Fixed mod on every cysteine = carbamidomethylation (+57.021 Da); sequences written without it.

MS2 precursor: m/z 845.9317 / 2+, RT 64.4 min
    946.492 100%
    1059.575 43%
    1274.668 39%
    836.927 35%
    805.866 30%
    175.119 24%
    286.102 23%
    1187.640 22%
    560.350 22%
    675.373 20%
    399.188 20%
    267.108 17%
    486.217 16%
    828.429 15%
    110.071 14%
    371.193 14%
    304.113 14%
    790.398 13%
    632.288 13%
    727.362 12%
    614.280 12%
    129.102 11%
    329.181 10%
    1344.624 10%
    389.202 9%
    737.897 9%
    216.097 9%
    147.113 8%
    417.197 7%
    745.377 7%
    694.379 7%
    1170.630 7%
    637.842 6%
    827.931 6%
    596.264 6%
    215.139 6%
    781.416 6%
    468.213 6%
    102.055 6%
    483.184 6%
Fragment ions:
102.055 → a1
175.119 → y1
216.097 → internal SQ
286.102 → b3-H2O
304.113 → b3
329.181 → internal LSQ
389.202 → a4
399.188 → b4-H2O
417.197 → b4
486.217 → b5-H2O
560.350 → y5
614.280 → b6-H2O
632.288 → b6
637.842 → y12++
675.373 → y6
694.379 → y13++
727.362 → b7-H2O
737.897 → y14++
745.377 → b7
781.416 → y15++
790.398 → y7
836.927 → precursor-H2O++
946.492 → y9
1059.575 → y10
1187.640 → y11
1274.668 → y12
Top candidate: ESSLSQIVGDDGSLKR (confident)
PTMs: none; Formula: C69H119N21O28; Calculated monoisotopic mass: 1689.8533 Da; Mass error: -2.7 ppm; Cleavages seen: 11 of 15; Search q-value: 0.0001; Source protein: C-terminal of Roc (COR) domain-containing protein (Mp_3g18460, A0AAF6B275); Position in protein: 731-746; Protein's organism: Marchantia polymorpha; Observed mass: 1689.849 Da; Order not shown by the fragments: V8-G9, G12-K15

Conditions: The sample originates from Marchantia polymorpha. Recorded for this sample: run type: fraction series; material: thallus with rhizoids; pooled conditions: Tak-1, Tak-2, Mpfer-1, Mpmri-1; extract: strong cation exchange fractionation; fraction: SCX fraction 7. The digest was prepared with trypsin. MS instrument: Q Exactive Plus | fragmentation: HCD.